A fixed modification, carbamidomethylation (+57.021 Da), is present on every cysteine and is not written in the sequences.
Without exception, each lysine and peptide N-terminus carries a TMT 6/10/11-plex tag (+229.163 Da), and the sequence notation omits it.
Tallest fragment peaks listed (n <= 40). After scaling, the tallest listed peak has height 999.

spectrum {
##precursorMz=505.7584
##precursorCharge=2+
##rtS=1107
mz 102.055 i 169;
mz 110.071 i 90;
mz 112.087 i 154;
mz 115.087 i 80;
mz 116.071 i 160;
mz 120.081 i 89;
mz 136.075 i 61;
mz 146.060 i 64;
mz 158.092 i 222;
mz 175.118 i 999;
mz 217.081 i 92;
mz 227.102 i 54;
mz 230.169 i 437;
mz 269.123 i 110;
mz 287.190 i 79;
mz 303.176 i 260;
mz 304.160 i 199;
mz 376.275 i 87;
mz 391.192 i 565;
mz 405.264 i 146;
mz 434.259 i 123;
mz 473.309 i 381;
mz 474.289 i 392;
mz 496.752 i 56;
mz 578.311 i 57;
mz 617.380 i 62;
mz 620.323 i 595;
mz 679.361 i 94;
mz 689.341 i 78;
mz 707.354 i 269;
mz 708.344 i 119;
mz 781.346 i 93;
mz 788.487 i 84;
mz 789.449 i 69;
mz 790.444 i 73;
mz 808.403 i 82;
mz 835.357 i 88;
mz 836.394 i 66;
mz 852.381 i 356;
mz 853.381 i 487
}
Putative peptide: GFADSER (98%)
Mods: only the fixed ones
Calculated monoisotopic mass: 1009.5032 Da
Mass error: -0.9 ppm
Bond coverage: 5 of 6
Protein match: Formin-binding protein 1-like (FNBP1L, Q5T0N5)
Location: 232-238
Species: Homo sapiens
Precursor neutral mass: 1009.502 Da
Order not fixed by the main ion series: A3-D4
Interpreted peaks:
ion	m/z
y1	175.12
y2	304.16
y3	391.19
b1	287.19
b2	434.26
b4	620.32
b5	707.35
b6	836.39
y1-NH3	158.09
b5-H2O	689.34
a5	679.36
a6	808.40
precursor-H2O 2+	496.75
SE internal	217.08
imm. E	102.06
imm. R-NH3	112.09
imm. F	120.08
cleaved tag	230.17

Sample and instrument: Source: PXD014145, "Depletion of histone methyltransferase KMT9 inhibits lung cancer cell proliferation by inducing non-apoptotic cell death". The analysed material came from Homo sapiens. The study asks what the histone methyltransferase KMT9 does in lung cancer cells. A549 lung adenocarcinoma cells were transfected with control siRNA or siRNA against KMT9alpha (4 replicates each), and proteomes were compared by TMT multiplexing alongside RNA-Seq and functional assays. Sample conditions: strain: A549; material: cells; time: 3 days after transfection; medium: DMEM with 10% fetal calf serum; mixed conditions: siControl and siKMT9alpha knock-down, 4 replicates each. Proteins were digested with trypsin. Instrument: Q Exactive; fragmentation: HCD.